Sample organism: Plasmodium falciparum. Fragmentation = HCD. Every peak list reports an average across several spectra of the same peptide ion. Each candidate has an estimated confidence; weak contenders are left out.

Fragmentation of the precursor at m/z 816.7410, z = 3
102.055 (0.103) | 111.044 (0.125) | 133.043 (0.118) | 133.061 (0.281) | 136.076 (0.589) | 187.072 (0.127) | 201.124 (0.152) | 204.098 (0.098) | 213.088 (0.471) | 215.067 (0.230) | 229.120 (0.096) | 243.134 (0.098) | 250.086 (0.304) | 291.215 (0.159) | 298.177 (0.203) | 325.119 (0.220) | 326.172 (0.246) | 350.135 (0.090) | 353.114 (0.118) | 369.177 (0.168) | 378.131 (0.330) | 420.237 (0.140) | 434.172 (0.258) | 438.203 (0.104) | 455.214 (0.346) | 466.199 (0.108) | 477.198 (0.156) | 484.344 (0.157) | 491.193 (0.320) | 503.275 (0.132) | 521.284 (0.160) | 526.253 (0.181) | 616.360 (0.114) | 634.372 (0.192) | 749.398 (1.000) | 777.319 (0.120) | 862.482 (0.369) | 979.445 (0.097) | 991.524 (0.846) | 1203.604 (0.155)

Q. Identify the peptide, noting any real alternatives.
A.
- [+144.1021]-FQTIDIEPDIEALLSQGPSC[+57.0215]A: secure

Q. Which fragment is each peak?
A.
m/z 250.086: y2
m/z 434.172: y4
m/z 491.193: y5
m/z 420.237: b2
m/z 521.284: b3
m/z 634.372: b4
m/z 749.398: b5
m/z 862.482: b6
m/z 991.524: b7
m/z 1203.604: b9
m/z 503.275: b3-H2O
m/z 616.360: b4-H2O
m/z 201.124: internal-LS
m/z 213.088: internal-PD
m/z 229.120: internal-ID
m/z 243.134: internal-IE
m/z 326.172: internal-PDI
m/z 455.214: internal-DIEP
m/z 526.253: internal-PDIEA
m/z 102.055: immonium E
m/z 133.043: immonium C(cam)

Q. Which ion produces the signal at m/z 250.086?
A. The signal at m/z 250.086 corresponds to y2, namely the last 2 residues (CA), charge 1+.

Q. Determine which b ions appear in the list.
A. b2, b3, b4, b5, b6, b7 and b9.